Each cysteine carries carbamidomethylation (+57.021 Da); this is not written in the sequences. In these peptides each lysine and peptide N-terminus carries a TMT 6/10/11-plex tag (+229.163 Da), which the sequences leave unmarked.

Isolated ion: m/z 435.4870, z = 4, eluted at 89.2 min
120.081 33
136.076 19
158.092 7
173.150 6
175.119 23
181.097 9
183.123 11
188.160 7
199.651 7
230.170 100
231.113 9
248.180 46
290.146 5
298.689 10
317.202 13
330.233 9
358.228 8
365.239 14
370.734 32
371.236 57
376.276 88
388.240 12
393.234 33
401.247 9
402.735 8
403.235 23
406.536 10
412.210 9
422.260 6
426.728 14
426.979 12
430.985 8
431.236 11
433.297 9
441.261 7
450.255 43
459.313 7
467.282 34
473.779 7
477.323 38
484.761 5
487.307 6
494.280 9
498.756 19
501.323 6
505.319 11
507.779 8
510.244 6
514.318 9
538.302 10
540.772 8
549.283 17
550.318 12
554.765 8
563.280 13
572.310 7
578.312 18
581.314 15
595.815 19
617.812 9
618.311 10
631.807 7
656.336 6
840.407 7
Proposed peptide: YGQFDREHTK - 0.99
PTMs: only the fixed ones; Elemental formula: C72[13C]8H121N19[15N]2O22; Error: -0.9 ppm; Explained intensity: 50%; Bond coverage: 9 of 9; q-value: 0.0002; Precursor neutral mass: 1737.919 Da
Ion assignments:
120.081 33 F immonium
136.076 19 Y immonium
158.092 7 ?
173.150 6 ?
175.119 23 ?
181.097 9 ?
183.123 11 ?
188.160 7 ?
199.651 7 ?
230.170 100 intact tag
231.113 9 ?
248.180 46 ?
290.146 5 ?
298.689 10 y3-H2O++
317.202 13 ?
330.233 9 ?
358.228 8 ?
365.239 14 a1
370.734 32 ?
371.236 57 ?
376.276 88 y1
388.240 12 ?
393.234 33 b1
401.247 9 ?
402.735 8 ?
403.235 23 ?
406.536 10 ?
412.210 9 ?
422.260 6 a2
426.728 14 ?
426.979 12 ?
430.985 8 precursor-H2O++++
431.236 11 precursor-H2O++++ isotope
433.297 9 ?
441.261 7 y5-H2O++
450.255 43 b2
459.313 7 y2-H2O
467.282 34 ?
473.779 7 ?
477.323 38 y2
484.761 5 ?
487.307 6 ?
494.280 9 ?
498.756 19 b6++
501.323 6 ?
505.319 11 ?
507.779 8 y6++
510.244 6 ?
514.318 9 ?
538.302 10 ?
540.772 8 ?
549.283 17 ?
550.318 12 a3
554.765 8 b7-NH3++
563.280 13 b7++
572.310 7 y7-H2O++
578.312 18 b3
581.314 15 y7++
595.815 19 ?
617.812 9 ?
618.311 10 ?
631.807 7 b8++
656.336 6 ?
840.407 7 b5

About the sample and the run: Source organism: Homo sapiens. Sample details: material: lung tissue; clinical group: never-smoker lung adenocarcinoma without EGFR or ALK alteration; extract: tryptic peptides, high-pH reversed-phase fraction, global proteome; fraction: 16. Cleavage enzyme: trypsin. Fragmentation by HCD; spectra measured on Q Exactive.